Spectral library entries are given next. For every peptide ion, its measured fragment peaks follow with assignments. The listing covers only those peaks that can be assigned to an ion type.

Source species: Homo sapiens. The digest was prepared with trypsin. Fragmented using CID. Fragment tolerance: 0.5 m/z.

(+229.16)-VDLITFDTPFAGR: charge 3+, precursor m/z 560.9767
* 274.2 -> 158 (y5++)
* 324.9 -> 98 (y6++)
* 386.4 -> 496 (b5++)
* 444.3 -> 181 (b2+)
* 450.2 -> 91 (y4+)
* 451.0 -> 723 (b6-H2O++)
* 455.9 -> 112 (y8++)
* 506.4 -> 296 (y9++)
* 547.3 -> 734 (y5+)
* 548.2 -> 185 (y5+ isotope)
* 554.9 -> 784 (parent-H2O+++)
* 557.3 -> 94 (b3+)
* 648.3 -> 195 (y6+)
* 670.3 -> 1000 (b4+)
* 671.5 -> 236 (b4+ isotope)
* 753.4 -> 237 (b5-H2O+)
* 754.4 -> 92 (b5-H2O+ isotope)
* 763.3 -> 271 (y7+)
* 764.4 -> 83 (y7+ isotope)
* 771.4 -> 577 (b5+)
* 772.5 -> 122 (b5+ isotope)
* 892.4 -> 232 (y8-H2O+)
* 893.5 -> 104 (y8-H2O+ isotope)
* 918.5 -> 101 (b6+)
* 993.4 -> 90 (y9-H2O+)
Est. probability: 99%

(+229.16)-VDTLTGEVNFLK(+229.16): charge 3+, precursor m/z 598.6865
* 376.3 -> 464 (y1+)
* 377.3 -> 81 (y1+ isotope)
* 425.3 -> 28 (y5++)
* 473.4 -> 91 (b7++)
* 489.3 -> 430 (y2+)
* 490.3 -> 97 (y2+ isotope)
* 522.9 -> 263 (b8++)
* 580.0 -> 125 (b9++)
* 636.4 -> 106 (y3+)
* 637.5 -> 19 (y3+ isotope)
* 653.5 -> 1000 (b10++)
* 658.2 -> 40 (b4+)
* 710.1 -> 379 (b11++)
* 750.4 -> 115 (y4+)
* 751.3 -> 43 (y4+ isotope)
* 759.4 -> 29 (b5+)
* 945.4 -> 111 (b7+)
* 946.4 -> 42 (b7+ isotope)
* 1044.7 -> 35 (b8+)
* 1045.6 -> 17 (b8+ isotope)
Est. probability: 99%

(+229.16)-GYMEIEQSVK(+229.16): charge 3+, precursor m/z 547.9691
* 345.7 -> 53 (y4++)
* 376.3 -> 826 (y1+)
* 377.2 -> 94 (y1+ isotope)
* 410.2 -> 82 (y5++)
* 475.4 -> 309 (y2+)
* 476.9 -> 421 (b6++)
* 531.6 -> 81 (y7++ or b7-H2O++)
* 562.4 -> 160 (y3+)
* 584.4 -> 562 (b8++)
* 625.0 -> 1000 (b9-H2O++)
* 633.7 -> 155 (b9++)
* 690.3 -> 51 (y4+)
* 823.4 -> 105 (b5+)
Est. probability: 99%